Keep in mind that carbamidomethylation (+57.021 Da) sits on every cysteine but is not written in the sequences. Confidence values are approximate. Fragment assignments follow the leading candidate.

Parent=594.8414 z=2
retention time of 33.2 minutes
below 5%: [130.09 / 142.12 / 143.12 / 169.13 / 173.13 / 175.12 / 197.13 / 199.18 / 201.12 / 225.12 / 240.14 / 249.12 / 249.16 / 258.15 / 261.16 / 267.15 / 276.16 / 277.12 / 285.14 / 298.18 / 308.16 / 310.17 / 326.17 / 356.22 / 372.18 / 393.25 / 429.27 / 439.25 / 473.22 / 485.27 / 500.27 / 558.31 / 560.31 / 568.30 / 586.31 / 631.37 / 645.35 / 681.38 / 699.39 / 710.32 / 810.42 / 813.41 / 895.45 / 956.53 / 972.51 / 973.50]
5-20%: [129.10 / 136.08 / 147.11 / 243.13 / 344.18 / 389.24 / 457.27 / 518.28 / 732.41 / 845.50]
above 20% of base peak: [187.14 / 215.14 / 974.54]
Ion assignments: 129.10 (y1-H2O) | 130.09 (y1-NH3) | 147.11 (y1) | 187.14 (a2) | 197.13 (b2-H2O) | 215.14 (b2) | 225.12 (IE-H2O internal) | 243.13 (IE internal) | 258.15 (y2-H2O) | 276.16 (y2) | 326.17 (b3-H2O) | 344.18 (b3) | 372.18 (EIE internal) | 389.24 (y3) | 429.27 (a4) | 439.25 (b4-H2O) | 457.27 (b4) | 500.27 (y4-H2O) | 518.28 (y4) | 558.31 (b5) | 631.37 (y5) | 732.41 (y6) | 845.50 (y7) | 956.53 (y8-H2O) | 974.54 (y8)
ID: TIELTLEIEK (secure, 99%)
Modifications: none
Chemical formula: C53H93N11O19
Precursor mass error: +2.8 ppm
Explained intensity: 79%
Cleavages seen: 8 of 9
Residues the ladder does not order: T1-I2

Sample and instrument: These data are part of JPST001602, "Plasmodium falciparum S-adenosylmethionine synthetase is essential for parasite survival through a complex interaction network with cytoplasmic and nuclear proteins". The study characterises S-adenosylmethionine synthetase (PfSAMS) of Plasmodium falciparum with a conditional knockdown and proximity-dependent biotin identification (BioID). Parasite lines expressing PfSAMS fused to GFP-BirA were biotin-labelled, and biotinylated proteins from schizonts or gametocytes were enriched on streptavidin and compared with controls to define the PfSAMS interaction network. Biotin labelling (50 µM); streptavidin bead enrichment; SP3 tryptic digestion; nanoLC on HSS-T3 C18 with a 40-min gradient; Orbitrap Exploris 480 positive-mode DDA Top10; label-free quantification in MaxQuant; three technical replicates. Protein digestion was performed with trypsin. Dissociation method: HCD.